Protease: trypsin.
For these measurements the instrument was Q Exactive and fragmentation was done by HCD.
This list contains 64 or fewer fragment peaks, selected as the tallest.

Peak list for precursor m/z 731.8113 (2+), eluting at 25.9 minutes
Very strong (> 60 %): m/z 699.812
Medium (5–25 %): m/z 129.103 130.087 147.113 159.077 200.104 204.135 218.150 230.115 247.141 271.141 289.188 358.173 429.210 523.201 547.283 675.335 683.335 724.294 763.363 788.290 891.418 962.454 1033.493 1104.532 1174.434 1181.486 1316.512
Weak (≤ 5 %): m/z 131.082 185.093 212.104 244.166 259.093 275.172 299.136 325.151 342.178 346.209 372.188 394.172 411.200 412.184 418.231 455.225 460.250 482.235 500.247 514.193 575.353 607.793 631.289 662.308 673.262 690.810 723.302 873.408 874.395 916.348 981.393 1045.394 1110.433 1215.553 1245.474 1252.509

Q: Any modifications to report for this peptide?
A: Yes, the peptide has cyclisation to pyroglutamate on the N-terminus and oxidation on M2.

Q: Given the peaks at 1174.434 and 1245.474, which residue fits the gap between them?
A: The observed gap, 71.040, agrees with the residue mass of alanine (A), 71.037.

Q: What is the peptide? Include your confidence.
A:
* [Gln->pyro-Glu]-QM[Oxidation]REEDQEEAAK (prob. 99%)

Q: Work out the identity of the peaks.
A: 129.103 y1-H2O+, 130.087 y1-NH3+, 147.113 y1+, 218.150 y2+, 289.188 y3+, 418.231 y4+, 514.193 b8-H2O++, 523.201 b8++, 673.262 b5+, 675.335 y6+, 699.812 p-CH4SO++, 723.302 p-NH3++, 724.294 b6-CH4SO+, 788.290 b6+, 916.348 b7+, 981.393 b8-CH4SO+, 1045.394 b8+, 1110.433 b9-CH4SO+, 1174.434 b9+, 1245.474 b10+, 1252.509 b11-CH4SO+, 1316.512 b11+